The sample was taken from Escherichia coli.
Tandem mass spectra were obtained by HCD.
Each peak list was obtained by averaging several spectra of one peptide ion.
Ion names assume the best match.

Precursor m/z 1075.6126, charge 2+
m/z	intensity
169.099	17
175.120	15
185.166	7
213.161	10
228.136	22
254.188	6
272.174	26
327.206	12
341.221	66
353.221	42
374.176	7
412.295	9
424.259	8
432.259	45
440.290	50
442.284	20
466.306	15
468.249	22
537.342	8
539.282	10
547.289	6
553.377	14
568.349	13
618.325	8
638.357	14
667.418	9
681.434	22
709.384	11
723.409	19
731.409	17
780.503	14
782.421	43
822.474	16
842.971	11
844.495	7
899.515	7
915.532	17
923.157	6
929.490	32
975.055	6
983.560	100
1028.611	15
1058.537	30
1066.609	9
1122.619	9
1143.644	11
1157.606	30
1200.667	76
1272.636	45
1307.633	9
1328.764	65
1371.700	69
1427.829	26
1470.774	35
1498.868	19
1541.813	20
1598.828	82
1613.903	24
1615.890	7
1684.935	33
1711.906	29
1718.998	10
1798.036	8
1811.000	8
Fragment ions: 175.120 (y1), 432.259 (y4), 547.289 (y5), 618.325 (y6), 731.409 (y7), 844.495 (y8), 915.532 (y9), 1028.611 (y10), 1143.644 (y11), 1200.667 (y12), 1328.764 (y13), 1427.829 (y14), 1498.868 (y15), 1613.903 (y16), 1684.935 (y17), 842.971 (y17++), 899.515 (y18++), 983.560 (y20++), 353.221 (b4), 466.306 (b5), 537.342 (b6), 723.409 (b8), 822.474 (b9), 1122.619 (b12), 975.055 (y20-NH3++), 254.188 (a3), 1066.609 (precursor-H2O++), 169.099 (internal PA), 468.249 (internal PAIAD), 539.282 (internal PAIADA)
Shortlist:
- ALPAIADAVKGDIAILADSGIR	0.99
Mods: none
Calculated mass: 2149.2107 Da
Explained intensity: 46%
Protein's organism: Escherichia coli
Stretches of unproven order: A1-L2, P3-A4, S19-I21